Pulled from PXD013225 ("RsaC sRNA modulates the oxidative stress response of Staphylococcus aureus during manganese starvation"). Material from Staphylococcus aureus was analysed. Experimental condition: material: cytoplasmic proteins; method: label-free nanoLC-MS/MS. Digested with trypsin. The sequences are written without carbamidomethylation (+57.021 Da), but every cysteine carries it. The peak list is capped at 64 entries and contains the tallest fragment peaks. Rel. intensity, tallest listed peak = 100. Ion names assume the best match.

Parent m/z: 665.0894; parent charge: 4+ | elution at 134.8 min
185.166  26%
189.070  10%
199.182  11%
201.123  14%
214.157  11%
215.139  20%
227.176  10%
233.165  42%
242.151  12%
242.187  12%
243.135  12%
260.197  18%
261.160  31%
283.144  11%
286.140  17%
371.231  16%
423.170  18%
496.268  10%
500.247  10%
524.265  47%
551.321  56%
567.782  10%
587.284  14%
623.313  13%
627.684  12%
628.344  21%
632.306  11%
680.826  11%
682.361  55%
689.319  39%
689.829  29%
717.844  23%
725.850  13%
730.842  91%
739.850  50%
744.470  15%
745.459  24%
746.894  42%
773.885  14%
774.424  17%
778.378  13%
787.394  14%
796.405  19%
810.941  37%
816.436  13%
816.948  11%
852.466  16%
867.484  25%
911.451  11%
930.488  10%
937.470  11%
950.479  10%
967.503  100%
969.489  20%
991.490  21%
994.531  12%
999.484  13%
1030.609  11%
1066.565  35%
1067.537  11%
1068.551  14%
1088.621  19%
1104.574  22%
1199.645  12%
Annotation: {"260.197": "y2 +IK", "551.321": "y4 +YQ", "682.361": "y5 +M", "852.466": "y7 +GL", "967.503": "y8 +N[Deamidated]", "1066.565": "y9 +V", "1067.537": "y19^2+", "189.070": "b2 +GM", "524.265": "b5 +VVH", "999.484": "b10", "500.247": "b10^2+", "632.306": "b12^2+ +YT", "689.319": "b13^2+ +N", "739.850": "b14^2+ +T", "242.187": "y2-H2O", "371.231": "y3-NH3", "950.479": "y8-NH3", "787.394": "b8-H2O", "730.842": "b14-H2O^2+", "496.268": "a5", "214.157": "int. QI-CO", "215.139": "int. TL", "242.151": "int. QI", "286.140": "int. N[Deamidated]GL", "423.170": "int. MYQ"}
First choice: GMVVHPSPGHYTNTLVN[Deamidated]GLMYQIK
Confidence in the match: 0.99
Mods: deamidation on N17 | Chemical formula: C119H185N31O34S2 | Explained intensity: 50% | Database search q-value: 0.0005 | Measured neutral mass: 2656.328 Da | Stretches of unproven order: G1-M2, V3-H5, P6-H10, Y11-T12, G18-L19, Y21-Q22, I23-K24